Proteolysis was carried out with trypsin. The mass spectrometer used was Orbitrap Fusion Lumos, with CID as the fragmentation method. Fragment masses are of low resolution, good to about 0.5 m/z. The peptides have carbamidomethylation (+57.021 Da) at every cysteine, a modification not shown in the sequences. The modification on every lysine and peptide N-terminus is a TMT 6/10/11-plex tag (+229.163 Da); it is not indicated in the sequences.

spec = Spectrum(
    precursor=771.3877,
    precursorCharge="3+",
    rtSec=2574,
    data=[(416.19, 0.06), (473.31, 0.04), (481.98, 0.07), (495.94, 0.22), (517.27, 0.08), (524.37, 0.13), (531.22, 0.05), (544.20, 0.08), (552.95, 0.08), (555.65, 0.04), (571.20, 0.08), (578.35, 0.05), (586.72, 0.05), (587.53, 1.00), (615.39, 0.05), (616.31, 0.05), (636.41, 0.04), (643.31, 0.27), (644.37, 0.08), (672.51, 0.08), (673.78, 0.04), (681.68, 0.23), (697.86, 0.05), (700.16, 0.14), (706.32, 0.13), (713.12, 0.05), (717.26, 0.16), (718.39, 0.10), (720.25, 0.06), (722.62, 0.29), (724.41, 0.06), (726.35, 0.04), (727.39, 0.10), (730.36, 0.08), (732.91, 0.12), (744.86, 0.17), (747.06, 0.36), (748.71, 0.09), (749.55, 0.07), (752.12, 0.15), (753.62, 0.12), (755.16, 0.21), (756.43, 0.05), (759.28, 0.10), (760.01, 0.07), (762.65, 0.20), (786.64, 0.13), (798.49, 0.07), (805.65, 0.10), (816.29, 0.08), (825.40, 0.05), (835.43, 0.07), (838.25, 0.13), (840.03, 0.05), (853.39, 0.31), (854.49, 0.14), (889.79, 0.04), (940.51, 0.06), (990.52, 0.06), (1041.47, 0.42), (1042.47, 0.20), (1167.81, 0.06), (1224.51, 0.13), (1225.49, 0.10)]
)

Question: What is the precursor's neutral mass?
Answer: Using (m/z − 1.00728) × 3, the mass is 2311.141 Da.

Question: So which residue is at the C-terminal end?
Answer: Arginine, symbol R.

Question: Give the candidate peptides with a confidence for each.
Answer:
1. GEQVPLHGGS[Phospho]PQVTVTGPSR, probability 0.99

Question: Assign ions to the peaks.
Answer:
- 517.27: y5
- 717.26: y7
- 816.29: y8
- 1041.47: y10
- 730.36: y14 2+
- 544.20: b3
- 643.31: b4
- 853.39: b6
- 990.52: b7
- 495.94: b7 2+
- 524.37: b8 2+
- 748.71: b12 2+
- 555.65: y11-H3PO4 2+
- 1224.51: y13-H3PO4
- 587.53: b10-H3PO4 2+
- 700.16: b12-H3PO4 2+ or y7-NH3
- 786.64: y15 2+ or y16-H3PO4 2+
- 644.37: b4 13C
- 854.49: b6 13C
- 1042.47: y10 13C
- 1225.49: y13-H3PO4 13C

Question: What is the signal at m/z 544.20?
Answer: mz=544.20; ion=b3; description=the first 3 residues (GEQ), charge 1+